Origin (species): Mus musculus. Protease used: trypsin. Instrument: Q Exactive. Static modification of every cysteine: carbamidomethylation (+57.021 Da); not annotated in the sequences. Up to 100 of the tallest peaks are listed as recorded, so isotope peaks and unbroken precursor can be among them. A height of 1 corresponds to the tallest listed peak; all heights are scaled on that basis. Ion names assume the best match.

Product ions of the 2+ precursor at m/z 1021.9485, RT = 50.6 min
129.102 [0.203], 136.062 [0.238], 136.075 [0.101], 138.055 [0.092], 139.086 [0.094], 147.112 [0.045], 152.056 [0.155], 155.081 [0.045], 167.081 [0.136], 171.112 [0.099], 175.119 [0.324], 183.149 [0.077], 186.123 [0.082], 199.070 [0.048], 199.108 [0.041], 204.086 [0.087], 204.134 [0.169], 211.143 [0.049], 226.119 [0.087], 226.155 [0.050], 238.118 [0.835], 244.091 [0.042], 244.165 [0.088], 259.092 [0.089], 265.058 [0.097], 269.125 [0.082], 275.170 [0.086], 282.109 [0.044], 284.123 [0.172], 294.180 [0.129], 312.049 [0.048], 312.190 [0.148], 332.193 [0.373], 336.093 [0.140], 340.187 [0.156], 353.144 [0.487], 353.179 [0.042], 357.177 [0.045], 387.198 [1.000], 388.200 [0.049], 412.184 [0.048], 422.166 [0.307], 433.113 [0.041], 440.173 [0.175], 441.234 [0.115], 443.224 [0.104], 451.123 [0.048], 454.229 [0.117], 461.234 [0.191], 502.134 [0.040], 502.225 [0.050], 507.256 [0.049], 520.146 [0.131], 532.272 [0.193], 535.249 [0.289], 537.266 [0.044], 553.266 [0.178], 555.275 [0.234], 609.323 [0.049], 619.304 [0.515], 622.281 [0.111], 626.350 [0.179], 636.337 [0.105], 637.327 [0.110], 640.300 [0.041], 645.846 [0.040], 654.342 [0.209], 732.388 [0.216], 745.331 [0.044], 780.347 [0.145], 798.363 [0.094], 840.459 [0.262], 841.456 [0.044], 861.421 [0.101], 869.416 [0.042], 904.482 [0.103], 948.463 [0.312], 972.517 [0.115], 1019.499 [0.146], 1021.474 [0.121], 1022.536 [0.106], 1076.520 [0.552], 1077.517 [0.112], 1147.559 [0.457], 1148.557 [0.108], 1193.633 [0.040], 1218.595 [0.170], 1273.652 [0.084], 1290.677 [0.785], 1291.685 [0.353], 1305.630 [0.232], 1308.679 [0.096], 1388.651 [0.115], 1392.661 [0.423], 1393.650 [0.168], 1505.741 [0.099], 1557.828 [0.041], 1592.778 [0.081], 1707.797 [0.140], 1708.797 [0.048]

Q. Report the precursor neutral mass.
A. With 1.00728 as the proton mass, (m/z − 1.00728) × 2 = 2041.882 Da.

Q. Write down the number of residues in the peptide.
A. Its length is 22 residues.

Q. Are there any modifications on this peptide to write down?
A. Yes, it carries phosphorylation on S1.

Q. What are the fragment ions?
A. y1 (147.112), y2 (204.134), y3 (275.170), y4 (332.193), y5 (461.234), y6 (532.272), y7 (619.304), y8 (732.388), y10 (948.463), y11 (1019.499), y12 (1076.520), y13 (1147.559), y14 (1218.595), y15 (1305.630), y16 (1392.661), y17 (1505.741), y18 (1592.778), y19 (1707.797), b2 (265.058), b3 (336.093), b4 (451.123), y1-H2O (129.102), y2-H2O (186.123), y5-H2O (443.224), b2-H3PO4 (167.081), b3-H3PO4 (238.118), b4-H3PO4 (353.144), b4-H2O (433.113), b5-H3PO4 (440.173), b5-H2O (520.146), b6-H3PO4 (553.266), b7-H3PO4 (640.300), b9-H3PO4 (798.363), int. PAD (284.123), y12 13C (1077.517), y13 13C (1148.557), y19 13C (1708.797)

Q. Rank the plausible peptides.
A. {"S[+79.9663]PADSLSSAAGASELSAEGAGK": "99%"}